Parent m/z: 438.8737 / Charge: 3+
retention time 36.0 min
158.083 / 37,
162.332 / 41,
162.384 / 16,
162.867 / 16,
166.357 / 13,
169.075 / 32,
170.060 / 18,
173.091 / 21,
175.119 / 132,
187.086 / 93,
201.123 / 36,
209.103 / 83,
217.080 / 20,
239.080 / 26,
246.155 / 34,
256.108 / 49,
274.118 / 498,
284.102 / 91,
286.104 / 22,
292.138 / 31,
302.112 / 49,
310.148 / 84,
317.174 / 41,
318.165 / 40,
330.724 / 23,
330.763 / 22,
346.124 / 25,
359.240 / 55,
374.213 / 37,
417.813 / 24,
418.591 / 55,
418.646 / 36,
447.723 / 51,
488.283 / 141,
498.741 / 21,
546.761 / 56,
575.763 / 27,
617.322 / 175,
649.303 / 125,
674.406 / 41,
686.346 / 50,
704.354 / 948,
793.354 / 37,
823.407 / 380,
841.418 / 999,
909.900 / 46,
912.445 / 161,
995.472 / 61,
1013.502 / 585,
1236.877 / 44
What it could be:
1. DWTAHSEEIAR - 98%
Formula: C56H83N17O20
Share of listed intensity explained: 82%
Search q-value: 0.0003
Residues whose order the peaks leave open: D1-W2
Annotated peaks: 841.42 y7; 704.35 y6; 1013.50 y9; 274.12 a2; 823.41 y7-H2O; 617.32 y5; 912.45 y8; 488.28 y4; 175.12 y1; 284.10 b2-H2O; 310.15 int. TAH; 209.10 int. AH; 995.47 y9-H2O; 359.24 y3; 447.72 y8-H2O^2+; 686.35 y6-H2O; 302.11 b2; 246.16 y2; 292.14 int. TAH-H2O; 346.12 int. SEE; 173.09 int. TA; 498.74 y9-NH3^2+; 217.08 int. SE

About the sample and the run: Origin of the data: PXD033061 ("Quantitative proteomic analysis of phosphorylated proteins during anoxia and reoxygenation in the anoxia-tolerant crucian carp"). Taxonomy: Carassius carassius. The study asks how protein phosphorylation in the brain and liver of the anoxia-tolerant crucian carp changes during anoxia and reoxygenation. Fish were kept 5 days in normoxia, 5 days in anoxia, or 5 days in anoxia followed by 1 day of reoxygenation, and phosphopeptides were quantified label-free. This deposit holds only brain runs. Sample conditions: material: brain; extract: phosphopeptides (TiO2 enrichment). Cleavage enzyme: trypsin. Recorded on Q Exactive.